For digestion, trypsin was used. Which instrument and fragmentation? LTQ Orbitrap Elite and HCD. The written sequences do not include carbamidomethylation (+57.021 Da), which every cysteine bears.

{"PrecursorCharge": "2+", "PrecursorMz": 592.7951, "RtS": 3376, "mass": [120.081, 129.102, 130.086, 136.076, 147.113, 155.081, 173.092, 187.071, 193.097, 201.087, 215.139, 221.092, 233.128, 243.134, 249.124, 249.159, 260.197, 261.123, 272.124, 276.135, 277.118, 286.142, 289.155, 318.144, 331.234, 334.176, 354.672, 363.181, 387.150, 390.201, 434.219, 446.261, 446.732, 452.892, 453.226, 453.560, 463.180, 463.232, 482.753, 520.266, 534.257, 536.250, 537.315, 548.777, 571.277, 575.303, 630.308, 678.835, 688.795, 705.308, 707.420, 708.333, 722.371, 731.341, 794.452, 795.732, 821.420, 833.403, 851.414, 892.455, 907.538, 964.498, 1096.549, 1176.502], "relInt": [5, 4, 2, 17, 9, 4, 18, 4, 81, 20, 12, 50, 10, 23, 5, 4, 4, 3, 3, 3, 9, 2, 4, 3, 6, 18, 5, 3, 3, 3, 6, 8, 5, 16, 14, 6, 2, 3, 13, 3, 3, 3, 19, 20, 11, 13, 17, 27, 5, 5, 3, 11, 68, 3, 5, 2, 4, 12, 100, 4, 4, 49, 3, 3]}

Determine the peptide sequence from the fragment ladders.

Given a precursor m/z of 592.7951 and a charge of 2+, the neutral mass equals 1183.576 Da.

y series | from C-terminus | start H2O + H+ (19.018):
y1 147.113: +128.095 = K
y2 260.197: +113.084 = L/I
y3 331.234: +71.037 = A
y4 446.261: +115.027 = D
y5 575.303: +129.042 = E
y6 722.371: +147.068 = F
y7 851.414: +129.043 = E
y8 964.498: +113.084 = L/I
MH+ minus the last y ion: 220.08 = tentatively G + Y, order unknown

b ions in order from the N-terminus, measured from a proton (1.007):
b2 221.092: +220.085 = tentatively G + Y, order unknown
b3 334.176: +113.084 = L/I

Partial sequence: [220.085]LEFEDALK. Any L could be I.

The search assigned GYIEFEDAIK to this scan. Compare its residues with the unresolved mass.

220.085 Da is GY, whose residues add up to 220.085.
Its calculated mass is 1183.576 Da, and the precursor gives 1183.576.

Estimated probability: 0.99
Assigned peaks: immonium F at 120.08 | y1-H2O at 129.10 | y1-NH3 at 130.09 | immonium Y at 136.08 | y1 at 147.11 | internal DA at 187.07 | a2 at 193.10 | internal IE-CO at 215.14 | b2 at 221.09 | internal IE at 243.13 | internal EF-CO at 249.12 | y2 at 260.20 | internal EF at 277.12 | y3 at 331.23 | b3 at 334.18 | internal IEF at 390.20 | y4 at 446.26 | internal FEDA at 463.18 | y8²⁺ at 482.75 | y5 at 575.30 | y6 at 722.37 | y7-H2O at 833.40 | y7 at 851.41 | y8 at 964.50
Likely interfering peptide: AEADSTSDENLKDLLPYGFAIHHAGMR, charge 5, m/z 592.49; its peaks: b2 at 201.09 | b3 at 272.12 | y3 at 363.18 | b4 at 387.15 | y4 at 434.22 | y5 at 571.28 | y6 at 708.33 | y7 at 821.42 | y8 at 892.46 | y10 at 1096.55